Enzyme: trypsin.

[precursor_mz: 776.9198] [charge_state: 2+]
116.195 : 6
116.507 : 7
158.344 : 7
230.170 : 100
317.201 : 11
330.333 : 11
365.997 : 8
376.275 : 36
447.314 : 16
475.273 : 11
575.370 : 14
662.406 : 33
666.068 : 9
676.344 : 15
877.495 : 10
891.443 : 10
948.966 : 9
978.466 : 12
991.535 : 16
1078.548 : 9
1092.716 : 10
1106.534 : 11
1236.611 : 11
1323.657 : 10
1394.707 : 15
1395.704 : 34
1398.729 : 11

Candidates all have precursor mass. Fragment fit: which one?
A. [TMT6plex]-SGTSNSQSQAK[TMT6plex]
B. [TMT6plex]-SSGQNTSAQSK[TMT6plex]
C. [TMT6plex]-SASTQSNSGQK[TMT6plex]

[TMT6plex]-SGTSNSQSQAK[TMT6plex], labeled A. The b and y ion matches total 13 for A, 4 for B and 4 for C.

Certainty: 0.99
Fragment ions: 230.170 -> cleaved tag | 317.201 -> b1 | 376.275 -> y1 | 447.314 -> y2 | 475.273 -> b3 | 575.370 -> y3 | 662.406 -> y4 | 676.344 -> b5 | 877.495 -> y6 | 891.443 -> b7 | 978.466 -> b8 | 991.535 -> y7 | 1078.548 -> y8 | 1106.534 -> b9